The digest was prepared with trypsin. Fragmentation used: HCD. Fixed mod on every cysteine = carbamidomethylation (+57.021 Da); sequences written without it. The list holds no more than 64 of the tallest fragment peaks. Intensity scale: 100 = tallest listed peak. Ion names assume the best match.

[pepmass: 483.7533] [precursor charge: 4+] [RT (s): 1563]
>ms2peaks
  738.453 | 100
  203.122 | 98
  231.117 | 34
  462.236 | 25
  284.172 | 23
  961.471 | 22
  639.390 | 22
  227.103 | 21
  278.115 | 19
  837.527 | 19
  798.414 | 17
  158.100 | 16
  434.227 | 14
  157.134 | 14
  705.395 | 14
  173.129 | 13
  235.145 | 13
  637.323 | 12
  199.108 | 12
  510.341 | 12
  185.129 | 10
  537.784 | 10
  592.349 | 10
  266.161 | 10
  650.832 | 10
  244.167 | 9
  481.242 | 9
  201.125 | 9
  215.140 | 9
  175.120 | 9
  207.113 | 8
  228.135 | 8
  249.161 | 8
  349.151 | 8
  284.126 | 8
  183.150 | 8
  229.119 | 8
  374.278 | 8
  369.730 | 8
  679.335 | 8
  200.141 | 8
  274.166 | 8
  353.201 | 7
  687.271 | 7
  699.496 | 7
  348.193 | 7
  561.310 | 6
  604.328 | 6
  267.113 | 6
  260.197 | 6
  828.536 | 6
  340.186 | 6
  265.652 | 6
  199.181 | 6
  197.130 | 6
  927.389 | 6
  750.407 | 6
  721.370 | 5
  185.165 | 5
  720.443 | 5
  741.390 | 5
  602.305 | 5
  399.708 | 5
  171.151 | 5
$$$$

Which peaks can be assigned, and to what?
y3	374.278
y5	604.328
y6	741.390
y7	798.414
y7++	399.708
y8	961.471
y8++	481.242
y9++	537.784
y10++	602.305
y11++	650.832
y11+++	434.227
y12++	679.335
b2	185.129
b3	348.193
b4	462.236
a2	157.134
GPE internal	284.126
PEI internal	340.186
AYN internal	349.151

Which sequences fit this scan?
{"LAYNIGPEIYGHDDVKK": "confident"}

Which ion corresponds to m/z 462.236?
That's b4 at m/z 462.236, in other words the first 4 residues (LAYN), charge 1+.

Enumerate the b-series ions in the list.
b2, b3 and b4.